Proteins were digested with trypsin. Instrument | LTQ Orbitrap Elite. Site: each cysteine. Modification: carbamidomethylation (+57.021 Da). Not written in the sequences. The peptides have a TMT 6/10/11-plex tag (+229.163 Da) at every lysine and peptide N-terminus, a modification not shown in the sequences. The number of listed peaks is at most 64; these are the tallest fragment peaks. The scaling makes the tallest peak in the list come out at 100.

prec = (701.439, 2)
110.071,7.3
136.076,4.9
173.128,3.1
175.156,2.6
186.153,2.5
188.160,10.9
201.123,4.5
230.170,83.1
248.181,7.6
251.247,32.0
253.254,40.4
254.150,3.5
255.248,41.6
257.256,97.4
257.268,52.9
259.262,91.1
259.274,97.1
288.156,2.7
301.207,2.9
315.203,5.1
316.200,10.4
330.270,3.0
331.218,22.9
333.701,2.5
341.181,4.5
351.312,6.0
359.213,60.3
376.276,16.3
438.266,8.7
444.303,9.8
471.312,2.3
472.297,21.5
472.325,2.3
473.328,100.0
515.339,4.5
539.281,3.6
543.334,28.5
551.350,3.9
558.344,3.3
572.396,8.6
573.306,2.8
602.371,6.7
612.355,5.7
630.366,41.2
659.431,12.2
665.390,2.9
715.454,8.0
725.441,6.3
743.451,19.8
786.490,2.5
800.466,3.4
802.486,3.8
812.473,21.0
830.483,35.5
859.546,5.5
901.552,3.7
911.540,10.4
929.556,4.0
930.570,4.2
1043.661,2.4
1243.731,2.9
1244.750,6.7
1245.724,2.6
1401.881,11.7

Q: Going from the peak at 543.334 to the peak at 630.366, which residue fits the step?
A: Gap of 87.032 observed, consistent with residue mass 87.032 for serine (S).

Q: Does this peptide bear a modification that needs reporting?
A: No modifications to list.

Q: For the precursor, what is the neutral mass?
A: With 1.00728 as the proton mass, (m/z − 1.00728) × 2 = 1400.863 Da.

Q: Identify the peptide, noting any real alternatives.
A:
1. EIASISVPK [confident, 99%]

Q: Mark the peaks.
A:
473.328	y2+
230.170	intact tag
359.213	b1+
630.366	b4+
830.483	b6+
543.334	b3+
331.218	a1+
472.297	b2+
812.473	b6-H2O+
743.451	b5+
376.276	y1+
659.431	y4+
1401.881	p+
911.540	b7-H2O+
444.303	a2+
572.396	y3+
715.454	a5+
602.371	a4+
725.441	b5-H2O+
612.355	b4-H2O+
859.546	y6+
515.339	a3+
929.556	b7+
802.486	a6+
901.552	a7+
288.156	int. SIS
1043.661	y8+

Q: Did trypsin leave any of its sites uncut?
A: Count: 0.